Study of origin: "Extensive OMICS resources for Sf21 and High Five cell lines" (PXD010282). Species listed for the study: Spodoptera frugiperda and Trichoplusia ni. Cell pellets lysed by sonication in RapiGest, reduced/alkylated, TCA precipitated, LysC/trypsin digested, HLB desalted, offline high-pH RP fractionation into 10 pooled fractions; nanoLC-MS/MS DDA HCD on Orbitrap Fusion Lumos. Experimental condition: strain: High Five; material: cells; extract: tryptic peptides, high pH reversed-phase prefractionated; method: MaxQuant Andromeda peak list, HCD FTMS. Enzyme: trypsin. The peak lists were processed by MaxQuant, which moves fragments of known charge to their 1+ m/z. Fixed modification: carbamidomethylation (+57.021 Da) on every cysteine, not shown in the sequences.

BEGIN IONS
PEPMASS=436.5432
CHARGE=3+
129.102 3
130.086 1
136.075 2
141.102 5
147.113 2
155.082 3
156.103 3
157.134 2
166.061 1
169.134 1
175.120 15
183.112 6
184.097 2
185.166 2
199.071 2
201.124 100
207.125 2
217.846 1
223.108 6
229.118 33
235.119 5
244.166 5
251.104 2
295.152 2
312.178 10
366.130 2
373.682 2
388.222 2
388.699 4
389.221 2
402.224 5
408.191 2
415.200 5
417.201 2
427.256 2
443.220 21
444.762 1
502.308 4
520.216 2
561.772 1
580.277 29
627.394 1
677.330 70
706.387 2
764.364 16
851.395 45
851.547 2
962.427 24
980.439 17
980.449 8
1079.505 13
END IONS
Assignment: DLVESSPHMHR - 99%
Modifications: none
Elemental formula: C54H86N18O18S
Theoretical neutral mass: 1306.6088 Da
Explained intensity: 81%
Cleavages seen: 9 of 10
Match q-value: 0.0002
Taxon: Trichoplusia ni
Marked peaks: 175.120 = y1, 201.124 = a2, 207.125 = int PH-CO, 229.118 = b2, 235.119 = int PH, 295.152 = y2-NH3, 312.178 = y2, 373.682 = y6-H2O^2, 417.201 = y7-H2O^2, 443.220 = y3, 580.277 = y4, 677.330 = y5, 764.364 = y6, 851.395 = y7, 962.427 = y8-H2O, 980.439 = y8, 1079.505 = y9